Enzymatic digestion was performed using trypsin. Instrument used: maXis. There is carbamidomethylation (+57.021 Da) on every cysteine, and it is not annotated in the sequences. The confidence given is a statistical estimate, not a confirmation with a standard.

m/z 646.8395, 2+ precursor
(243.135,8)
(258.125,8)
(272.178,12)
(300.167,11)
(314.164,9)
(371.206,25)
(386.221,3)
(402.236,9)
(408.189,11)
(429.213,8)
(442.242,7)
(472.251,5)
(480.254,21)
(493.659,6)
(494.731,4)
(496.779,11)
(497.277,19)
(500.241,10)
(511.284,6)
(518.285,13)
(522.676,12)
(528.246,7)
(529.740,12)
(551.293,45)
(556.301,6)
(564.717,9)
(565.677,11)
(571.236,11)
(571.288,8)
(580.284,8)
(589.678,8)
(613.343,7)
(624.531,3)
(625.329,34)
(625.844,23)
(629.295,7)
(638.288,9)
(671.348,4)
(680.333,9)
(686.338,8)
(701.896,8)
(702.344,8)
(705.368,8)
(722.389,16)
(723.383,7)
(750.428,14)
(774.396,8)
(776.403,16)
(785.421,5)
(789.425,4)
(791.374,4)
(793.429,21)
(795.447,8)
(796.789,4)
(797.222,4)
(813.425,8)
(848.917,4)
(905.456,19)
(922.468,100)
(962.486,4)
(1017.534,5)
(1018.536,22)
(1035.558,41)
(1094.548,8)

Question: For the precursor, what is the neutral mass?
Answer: By the relation M = (m/z − 1.00728) × 2, M is 1291.664 Da.

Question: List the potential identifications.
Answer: AWLEAK[+43.0058]AFSAR, 0.90

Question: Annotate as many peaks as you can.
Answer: 243.135: internal LE | 258.125: b2 | 300.167: internal WL | 371.206: b3 | 429.213: internal WLE | 472.251: a4 | 480.254: y4 | 500.241: b4 | 518.285: y9++ | 551.293: y5 | 571.288: b5 | 705.368: y6-NH3 | 722.389: y6 | 776.403: y7-NH3 | 793.429: y7 | 813.425: b7 | 905.456: y8-NH3 | 922.468: y8 | 1017.534: y9-H2O | 1018.536: y9-NH3 | 1035.558: y9

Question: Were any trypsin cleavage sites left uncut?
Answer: Zero missed sites.

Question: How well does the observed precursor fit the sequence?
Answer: Calculation gives m/z 646.8409, hence an error of -2.2 ppm.